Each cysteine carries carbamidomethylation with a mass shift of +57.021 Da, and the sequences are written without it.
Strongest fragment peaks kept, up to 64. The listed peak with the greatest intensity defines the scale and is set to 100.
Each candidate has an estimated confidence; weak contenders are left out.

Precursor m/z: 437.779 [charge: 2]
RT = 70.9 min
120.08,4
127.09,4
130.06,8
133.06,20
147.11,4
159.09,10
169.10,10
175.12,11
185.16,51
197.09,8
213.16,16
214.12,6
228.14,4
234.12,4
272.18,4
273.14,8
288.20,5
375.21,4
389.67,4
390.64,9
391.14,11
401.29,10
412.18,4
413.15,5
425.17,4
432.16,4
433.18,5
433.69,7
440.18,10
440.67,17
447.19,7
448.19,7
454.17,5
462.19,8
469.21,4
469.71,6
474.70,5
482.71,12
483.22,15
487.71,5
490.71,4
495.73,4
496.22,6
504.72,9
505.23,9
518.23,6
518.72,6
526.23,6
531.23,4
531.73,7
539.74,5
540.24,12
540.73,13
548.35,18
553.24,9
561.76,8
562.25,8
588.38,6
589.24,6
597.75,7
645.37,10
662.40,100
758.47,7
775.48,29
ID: VLNFLIR (confidence 0.50) or VLNFLLR (confidence 0.50)
Mass alone cannot separate the I and L versions.
Neutral mass: 873.543 Da
Peak identities for the leading candidate: 175.12 (y1+); 288.20 (y2+); 401.29 (y3+); 548.35 (y4+); 662.40 (y5+); 775.48 (y6+); 213.16 (b2+); 645.37 (y5-NH3+); 185.16 (a2+); 228.14 (LN internal); 375.21 (LNF internal); 120.08 (immonium F)

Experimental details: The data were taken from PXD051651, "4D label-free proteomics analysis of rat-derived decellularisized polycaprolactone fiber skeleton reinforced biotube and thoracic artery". Sample source (organism): Rattus norvegicus. Conditions of this sample: material: decellularized polycaprolactone fiber reinforced biotube. Protein cleavage by trypsin. Recorded with HCD fragmentation (instrument: Orbitrap Fusion).